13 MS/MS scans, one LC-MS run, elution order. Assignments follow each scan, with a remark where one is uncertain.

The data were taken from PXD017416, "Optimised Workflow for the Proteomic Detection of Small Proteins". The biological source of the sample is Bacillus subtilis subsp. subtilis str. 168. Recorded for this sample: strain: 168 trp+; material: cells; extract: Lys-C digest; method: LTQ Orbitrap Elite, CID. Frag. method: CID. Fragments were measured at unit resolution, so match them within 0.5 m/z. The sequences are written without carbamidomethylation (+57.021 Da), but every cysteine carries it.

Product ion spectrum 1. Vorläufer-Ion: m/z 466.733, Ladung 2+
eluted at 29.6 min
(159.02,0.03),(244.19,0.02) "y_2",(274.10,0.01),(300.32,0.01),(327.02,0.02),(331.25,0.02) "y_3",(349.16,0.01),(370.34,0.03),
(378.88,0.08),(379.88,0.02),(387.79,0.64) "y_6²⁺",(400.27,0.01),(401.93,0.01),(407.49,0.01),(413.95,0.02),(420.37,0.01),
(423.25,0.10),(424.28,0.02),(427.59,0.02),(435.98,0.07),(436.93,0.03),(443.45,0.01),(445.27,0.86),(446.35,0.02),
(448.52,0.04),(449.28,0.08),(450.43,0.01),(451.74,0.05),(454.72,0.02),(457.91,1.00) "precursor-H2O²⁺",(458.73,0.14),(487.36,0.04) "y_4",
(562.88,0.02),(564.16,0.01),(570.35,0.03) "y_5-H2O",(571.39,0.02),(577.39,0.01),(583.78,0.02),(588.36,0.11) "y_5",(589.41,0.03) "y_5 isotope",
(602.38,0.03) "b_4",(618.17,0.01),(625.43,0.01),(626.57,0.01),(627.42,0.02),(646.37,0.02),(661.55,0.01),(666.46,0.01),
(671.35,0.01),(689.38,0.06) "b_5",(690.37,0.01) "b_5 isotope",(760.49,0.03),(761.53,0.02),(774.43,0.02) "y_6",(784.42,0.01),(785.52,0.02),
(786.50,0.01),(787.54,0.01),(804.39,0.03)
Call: [+43.0058]-DWTRSPK [highly likely, 85%]
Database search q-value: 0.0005 | Precursor neutral mass: 931.451 Da | Order taken from the database: P6-K7

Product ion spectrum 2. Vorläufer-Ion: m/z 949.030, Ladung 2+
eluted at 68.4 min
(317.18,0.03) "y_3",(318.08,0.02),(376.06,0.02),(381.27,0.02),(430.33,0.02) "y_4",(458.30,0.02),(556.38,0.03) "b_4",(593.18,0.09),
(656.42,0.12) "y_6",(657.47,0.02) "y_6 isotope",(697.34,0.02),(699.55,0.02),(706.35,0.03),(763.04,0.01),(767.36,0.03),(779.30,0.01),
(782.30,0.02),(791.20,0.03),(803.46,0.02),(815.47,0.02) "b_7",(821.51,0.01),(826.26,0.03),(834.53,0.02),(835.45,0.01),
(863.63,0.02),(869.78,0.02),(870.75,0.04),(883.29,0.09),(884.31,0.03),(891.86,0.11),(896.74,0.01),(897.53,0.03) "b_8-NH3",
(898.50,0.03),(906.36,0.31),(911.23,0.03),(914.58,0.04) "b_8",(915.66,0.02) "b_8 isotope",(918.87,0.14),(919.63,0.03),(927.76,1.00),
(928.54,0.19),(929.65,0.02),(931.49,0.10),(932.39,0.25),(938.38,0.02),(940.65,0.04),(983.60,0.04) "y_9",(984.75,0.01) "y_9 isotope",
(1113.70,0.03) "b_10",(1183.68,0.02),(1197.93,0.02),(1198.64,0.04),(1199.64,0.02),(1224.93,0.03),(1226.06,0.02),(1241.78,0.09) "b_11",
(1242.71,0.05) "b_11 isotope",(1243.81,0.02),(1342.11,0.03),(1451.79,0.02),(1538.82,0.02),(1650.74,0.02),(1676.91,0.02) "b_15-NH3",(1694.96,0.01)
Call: [+43.0058]-DRKLSATVAQQPELIGK [less likely, 15%]; DRK[+43.0058]LSATVAQQPELIGK [less likely, 15%]
These differ only in where the modification sits.
Precursor neutral mass: 1896.045 Da

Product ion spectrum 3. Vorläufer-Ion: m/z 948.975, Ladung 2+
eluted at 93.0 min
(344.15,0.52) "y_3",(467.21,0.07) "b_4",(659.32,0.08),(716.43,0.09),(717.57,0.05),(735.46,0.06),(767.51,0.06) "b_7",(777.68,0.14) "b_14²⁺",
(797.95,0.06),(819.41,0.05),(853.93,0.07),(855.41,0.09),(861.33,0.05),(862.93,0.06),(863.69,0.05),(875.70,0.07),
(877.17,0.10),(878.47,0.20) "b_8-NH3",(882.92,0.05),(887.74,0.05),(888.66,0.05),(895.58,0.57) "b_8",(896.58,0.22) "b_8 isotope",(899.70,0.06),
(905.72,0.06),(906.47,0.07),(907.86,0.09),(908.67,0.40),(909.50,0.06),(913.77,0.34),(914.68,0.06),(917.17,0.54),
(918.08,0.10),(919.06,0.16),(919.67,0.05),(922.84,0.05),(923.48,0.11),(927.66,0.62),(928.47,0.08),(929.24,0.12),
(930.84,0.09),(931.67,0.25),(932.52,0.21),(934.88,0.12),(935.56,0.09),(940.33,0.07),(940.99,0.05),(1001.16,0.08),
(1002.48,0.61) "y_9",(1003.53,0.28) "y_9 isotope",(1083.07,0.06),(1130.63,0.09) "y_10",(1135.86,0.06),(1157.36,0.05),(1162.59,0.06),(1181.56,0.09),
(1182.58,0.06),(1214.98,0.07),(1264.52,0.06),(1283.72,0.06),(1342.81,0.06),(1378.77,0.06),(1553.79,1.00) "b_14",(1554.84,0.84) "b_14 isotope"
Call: [+43.0058]-VKPVSNVQPTDDMVPVE [less likely, 35%]
Precursor neutral mass: 1895.935 Da

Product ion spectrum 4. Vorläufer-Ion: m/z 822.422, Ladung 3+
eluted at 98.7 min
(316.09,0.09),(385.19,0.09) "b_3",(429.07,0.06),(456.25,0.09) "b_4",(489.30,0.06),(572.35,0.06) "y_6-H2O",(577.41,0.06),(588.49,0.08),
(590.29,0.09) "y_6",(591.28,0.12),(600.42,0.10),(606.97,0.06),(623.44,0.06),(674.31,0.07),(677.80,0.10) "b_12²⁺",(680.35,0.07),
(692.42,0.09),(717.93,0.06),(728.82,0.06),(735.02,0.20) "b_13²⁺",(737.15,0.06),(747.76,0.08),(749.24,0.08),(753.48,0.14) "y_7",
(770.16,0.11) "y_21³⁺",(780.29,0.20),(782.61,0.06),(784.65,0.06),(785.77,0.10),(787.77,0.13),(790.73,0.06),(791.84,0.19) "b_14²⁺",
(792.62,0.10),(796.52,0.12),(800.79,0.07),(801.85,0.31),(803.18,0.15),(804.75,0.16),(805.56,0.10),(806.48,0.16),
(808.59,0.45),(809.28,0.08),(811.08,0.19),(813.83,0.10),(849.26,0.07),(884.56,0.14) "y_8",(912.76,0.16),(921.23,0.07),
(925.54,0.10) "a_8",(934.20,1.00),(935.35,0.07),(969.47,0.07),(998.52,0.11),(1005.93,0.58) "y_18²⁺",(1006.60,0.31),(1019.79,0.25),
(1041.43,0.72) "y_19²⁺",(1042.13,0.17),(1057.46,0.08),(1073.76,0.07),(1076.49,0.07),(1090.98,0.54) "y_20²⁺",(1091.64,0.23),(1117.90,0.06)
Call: [+43.0058]-NKVAPPFRTAEVDIMYGEGISK [less likely, 25%]; NK[+43.0058]VAPPFRTAEVDIMYGEGISK [less likely, 10%]
These differ only in where the modification sits.
Precursor neutral mass: 2464.244 Da

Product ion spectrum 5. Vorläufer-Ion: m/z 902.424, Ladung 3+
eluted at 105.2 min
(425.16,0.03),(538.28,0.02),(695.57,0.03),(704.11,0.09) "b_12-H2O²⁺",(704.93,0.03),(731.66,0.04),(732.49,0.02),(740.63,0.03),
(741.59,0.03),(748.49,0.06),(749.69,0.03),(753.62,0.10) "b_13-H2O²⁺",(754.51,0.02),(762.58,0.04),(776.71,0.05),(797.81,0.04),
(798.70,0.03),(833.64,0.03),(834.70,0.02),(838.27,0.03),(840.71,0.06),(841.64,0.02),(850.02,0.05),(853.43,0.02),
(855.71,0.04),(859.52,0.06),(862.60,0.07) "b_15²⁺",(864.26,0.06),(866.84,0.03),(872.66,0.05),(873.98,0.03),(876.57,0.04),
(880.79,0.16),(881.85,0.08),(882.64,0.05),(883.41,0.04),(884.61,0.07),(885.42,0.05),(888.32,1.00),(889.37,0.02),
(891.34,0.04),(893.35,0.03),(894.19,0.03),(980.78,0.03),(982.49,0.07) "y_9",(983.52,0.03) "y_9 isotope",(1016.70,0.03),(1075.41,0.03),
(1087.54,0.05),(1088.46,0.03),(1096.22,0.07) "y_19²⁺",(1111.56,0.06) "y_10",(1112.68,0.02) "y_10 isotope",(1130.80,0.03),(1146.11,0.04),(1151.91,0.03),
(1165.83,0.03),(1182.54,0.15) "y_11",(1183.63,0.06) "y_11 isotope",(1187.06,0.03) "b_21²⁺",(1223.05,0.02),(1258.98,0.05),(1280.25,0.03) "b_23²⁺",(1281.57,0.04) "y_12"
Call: DANDVCAHIRK[+43.0058]TVAESFSQEAADK [more likely than not, 80%]; [+43.0058]-DANDVCAHIRKTVAESFSQEAADK [less likely, 5%]
These differ only in where the modification sits.
Protein match: Triosephosphate isomerase (tpiA, P27876) | Precursor neutral mass: 2704.250 Da

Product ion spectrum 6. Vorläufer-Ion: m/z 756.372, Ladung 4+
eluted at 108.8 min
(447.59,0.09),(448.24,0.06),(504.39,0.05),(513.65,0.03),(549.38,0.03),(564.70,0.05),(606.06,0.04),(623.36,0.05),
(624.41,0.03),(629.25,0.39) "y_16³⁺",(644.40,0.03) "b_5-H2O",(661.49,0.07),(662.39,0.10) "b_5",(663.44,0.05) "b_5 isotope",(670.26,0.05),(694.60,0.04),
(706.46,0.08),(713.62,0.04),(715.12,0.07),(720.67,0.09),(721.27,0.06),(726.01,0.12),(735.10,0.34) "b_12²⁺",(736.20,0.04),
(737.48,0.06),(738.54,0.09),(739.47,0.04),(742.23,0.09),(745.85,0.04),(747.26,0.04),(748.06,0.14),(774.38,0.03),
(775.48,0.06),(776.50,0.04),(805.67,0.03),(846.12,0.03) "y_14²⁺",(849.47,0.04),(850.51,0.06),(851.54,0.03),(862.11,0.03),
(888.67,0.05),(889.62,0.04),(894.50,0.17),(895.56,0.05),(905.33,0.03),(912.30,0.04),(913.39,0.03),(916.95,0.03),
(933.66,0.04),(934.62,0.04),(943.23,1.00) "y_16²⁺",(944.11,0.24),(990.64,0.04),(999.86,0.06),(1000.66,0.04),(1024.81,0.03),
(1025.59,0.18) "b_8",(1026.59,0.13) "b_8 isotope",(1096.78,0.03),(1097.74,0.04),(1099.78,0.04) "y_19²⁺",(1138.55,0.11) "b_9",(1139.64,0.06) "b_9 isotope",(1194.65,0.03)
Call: [+43.0058]-RYDPSYSLIPPHLTLRASFECAEEK [more likely than not, 80%]
Precursor neutral mass: 3021.459 Da

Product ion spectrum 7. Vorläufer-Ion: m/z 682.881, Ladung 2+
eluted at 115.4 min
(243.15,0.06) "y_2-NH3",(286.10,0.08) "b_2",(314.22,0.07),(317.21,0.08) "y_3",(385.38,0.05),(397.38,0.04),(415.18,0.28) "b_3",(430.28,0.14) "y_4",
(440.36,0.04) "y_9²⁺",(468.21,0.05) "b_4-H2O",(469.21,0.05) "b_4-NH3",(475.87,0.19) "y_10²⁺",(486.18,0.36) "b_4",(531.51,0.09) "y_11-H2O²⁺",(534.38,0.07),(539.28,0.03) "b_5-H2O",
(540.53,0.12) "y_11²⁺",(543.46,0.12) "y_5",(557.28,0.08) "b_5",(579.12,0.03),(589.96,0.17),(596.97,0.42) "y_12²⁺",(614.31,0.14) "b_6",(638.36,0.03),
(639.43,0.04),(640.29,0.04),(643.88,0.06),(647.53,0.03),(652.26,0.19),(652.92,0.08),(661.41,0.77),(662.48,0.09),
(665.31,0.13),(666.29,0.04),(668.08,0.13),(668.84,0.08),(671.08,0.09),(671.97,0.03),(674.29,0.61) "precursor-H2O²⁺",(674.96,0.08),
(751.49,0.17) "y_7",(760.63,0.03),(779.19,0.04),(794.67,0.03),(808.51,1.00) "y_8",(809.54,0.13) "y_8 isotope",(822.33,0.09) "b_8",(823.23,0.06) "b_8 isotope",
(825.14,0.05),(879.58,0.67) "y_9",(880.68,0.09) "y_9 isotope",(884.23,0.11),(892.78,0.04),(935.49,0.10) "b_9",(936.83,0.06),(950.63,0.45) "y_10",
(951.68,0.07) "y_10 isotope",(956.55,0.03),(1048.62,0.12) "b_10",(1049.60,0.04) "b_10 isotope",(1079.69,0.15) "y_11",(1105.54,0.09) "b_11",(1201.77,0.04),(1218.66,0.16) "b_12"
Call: [+43.0058]-ELEAAGAHILGIK [highly likely, 90%]
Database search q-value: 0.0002 | Protein match: Pyruvate carboxylase (pyc, Q9KWU4) | Precursor neutral mass: 1363.747 Da | Order taken from the database: A7-H8

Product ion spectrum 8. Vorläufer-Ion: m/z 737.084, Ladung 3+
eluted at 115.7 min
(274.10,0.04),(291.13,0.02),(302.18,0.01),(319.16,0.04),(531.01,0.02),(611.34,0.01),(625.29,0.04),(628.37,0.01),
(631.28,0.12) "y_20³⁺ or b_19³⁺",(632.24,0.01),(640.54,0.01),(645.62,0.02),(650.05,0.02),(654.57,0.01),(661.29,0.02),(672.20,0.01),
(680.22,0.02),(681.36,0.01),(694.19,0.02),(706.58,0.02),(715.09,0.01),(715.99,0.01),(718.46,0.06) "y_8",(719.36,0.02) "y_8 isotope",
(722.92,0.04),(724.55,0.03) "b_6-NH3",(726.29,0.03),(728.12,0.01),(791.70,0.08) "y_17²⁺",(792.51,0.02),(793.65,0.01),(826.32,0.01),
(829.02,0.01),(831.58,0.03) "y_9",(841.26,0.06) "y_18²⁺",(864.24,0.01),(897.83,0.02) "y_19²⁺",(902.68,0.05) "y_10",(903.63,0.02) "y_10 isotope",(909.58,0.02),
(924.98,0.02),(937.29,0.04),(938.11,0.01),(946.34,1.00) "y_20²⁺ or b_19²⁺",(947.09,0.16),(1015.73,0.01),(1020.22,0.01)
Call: [+43.0058]-KFPLVLGGDHSIAIGTLAGTAK [about even, 60%]; K[+43.0058]FPLVLGGDHSIAIGTLAGTAK [less likely, 30%]
These differ only in where the modification sits.
Protein match: Arginase (rocF, P39138) | Precursor neutral mass: 2208.230 Da

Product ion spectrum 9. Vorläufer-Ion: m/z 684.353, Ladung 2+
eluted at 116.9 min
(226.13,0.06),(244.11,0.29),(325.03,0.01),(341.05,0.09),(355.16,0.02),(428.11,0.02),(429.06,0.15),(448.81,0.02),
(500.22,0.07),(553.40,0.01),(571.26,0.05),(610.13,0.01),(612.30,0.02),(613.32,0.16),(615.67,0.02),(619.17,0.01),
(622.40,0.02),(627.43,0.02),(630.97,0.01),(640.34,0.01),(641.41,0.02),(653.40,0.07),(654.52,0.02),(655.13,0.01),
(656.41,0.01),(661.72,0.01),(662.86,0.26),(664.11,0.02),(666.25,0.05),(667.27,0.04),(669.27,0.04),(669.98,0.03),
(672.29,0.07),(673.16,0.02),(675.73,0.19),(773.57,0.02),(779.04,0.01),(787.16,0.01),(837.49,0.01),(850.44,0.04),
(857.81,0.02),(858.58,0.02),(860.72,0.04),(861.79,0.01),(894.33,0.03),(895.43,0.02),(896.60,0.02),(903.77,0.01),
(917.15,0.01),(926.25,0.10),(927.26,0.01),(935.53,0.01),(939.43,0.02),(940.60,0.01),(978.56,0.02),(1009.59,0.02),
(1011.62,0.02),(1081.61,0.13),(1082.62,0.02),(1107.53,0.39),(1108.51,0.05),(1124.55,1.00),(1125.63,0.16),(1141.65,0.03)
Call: not identified
Precursor neutral mass: 1366.691 Da

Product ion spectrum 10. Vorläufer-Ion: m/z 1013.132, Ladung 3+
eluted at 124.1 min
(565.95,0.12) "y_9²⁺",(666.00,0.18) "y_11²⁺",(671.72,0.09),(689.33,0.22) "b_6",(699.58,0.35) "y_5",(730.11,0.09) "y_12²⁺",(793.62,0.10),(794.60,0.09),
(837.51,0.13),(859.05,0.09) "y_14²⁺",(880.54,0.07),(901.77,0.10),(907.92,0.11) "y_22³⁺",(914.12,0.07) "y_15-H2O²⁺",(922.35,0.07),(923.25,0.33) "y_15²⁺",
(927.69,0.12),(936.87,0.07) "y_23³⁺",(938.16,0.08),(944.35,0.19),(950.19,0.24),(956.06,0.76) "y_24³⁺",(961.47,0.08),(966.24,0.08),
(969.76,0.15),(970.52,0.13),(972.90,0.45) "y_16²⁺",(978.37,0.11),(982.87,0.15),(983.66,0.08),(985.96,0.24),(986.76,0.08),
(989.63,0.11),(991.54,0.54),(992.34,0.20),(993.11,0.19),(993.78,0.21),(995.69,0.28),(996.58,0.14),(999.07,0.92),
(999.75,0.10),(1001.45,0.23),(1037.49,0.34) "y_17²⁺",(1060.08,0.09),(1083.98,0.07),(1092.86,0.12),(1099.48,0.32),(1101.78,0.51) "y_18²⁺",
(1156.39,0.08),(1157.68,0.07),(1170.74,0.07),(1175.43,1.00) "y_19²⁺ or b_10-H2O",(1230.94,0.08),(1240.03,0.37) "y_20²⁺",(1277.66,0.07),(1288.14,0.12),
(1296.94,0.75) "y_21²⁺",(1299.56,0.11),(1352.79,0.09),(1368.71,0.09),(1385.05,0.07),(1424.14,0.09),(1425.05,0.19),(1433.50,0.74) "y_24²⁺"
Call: [+43.0058]-EGSENEFEEVQEEQTVNSMVPIWRK [more likely than not, 70%]
Precursor neutral mass: 3036.374 Da

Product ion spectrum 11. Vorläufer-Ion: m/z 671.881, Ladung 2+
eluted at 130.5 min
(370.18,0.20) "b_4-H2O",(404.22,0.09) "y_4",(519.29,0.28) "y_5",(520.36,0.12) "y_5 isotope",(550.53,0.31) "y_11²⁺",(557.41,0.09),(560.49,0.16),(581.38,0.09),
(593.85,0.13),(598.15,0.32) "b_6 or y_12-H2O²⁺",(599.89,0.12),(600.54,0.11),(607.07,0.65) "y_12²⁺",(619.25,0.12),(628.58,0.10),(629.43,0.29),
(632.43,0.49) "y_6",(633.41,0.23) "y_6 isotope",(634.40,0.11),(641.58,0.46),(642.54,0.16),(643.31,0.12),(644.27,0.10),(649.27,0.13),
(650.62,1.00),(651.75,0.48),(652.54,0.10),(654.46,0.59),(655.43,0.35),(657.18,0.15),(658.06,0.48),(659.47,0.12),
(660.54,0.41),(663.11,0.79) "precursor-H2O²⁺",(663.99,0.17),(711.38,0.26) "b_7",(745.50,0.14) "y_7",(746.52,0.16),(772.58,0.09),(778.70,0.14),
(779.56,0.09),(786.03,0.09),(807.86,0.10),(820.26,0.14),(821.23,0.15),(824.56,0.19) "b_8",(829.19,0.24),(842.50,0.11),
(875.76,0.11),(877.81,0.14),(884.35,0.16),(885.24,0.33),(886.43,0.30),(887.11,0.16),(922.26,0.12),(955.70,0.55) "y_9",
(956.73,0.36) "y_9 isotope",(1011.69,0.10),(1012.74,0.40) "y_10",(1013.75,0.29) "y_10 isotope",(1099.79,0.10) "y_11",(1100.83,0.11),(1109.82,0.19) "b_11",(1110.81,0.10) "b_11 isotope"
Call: [+43.0058]-SLSGPLILDAVSK [more likely than not, 75%]
Precursor neutral mass: 1341.747 Da

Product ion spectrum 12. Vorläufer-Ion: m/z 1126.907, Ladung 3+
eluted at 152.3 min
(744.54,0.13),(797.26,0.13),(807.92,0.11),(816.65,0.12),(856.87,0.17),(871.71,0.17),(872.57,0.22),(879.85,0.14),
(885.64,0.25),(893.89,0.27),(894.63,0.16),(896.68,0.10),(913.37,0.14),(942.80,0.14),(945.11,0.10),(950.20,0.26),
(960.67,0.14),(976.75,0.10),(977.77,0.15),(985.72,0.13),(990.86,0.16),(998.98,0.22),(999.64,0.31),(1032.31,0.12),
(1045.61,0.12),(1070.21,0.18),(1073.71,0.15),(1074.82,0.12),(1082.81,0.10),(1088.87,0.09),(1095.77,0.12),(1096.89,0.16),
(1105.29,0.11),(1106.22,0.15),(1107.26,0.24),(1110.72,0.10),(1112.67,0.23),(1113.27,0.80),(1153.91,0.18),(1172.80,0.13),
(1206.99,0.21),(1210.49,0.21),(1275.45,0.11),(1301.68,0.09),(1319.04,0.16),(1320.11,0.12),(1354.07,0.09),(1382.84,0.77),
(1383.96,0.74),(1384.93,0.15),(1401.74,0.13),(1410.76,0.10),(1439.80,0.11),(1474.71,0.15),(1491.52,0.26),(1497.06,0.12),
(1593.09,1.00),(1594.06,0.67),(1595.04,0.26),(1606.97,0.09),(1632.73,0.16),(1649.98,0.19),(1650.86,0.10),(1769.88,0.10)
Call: not identified
Precursor neutral mass: 3377.699 Da

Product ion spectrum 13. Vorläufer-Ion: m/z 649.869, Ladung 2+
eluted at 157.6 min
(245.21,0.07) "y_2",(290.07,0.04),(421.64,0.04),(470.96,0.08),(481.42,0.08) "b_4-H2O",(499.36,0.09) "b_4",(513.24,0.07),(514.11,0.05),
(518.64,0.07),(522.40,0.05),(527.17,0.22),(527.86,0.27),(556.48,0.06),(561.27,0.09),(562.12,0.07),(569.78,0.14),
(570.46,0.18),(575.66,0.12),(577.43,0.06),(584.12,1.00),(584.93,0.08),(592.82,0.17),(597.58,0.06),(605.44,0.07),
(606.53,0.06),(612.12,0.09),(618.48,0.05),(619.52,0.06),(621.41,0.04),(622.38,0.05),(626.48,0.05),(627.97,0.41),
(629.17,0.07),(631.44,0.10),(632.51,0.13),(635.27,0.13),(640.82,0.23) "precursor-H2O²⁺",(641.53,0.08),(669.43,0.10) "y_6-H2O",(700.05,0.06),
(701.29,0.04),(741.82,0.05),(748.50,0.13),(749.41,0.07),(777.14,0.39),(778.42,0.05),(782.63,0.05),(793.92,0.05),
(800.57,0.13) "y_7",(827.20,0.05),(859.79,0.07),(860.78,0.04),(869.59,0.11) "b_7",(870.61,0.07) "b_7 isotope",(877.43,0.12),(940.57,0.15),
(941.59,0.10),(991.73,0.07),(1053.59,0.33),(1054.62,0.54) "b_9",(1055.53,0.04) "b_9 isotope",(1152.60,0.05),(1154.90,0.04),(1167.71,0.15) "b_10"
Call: [+43.0058]-IQTILEQNAIL [highly likely, 85%]
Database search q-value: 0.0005 | Protein match: Uridine kinase (udk, O32033) | Precursor neutral mass: 1297.723 Da | Order taken from the database: I1-I4, L5-Q7, N8-A9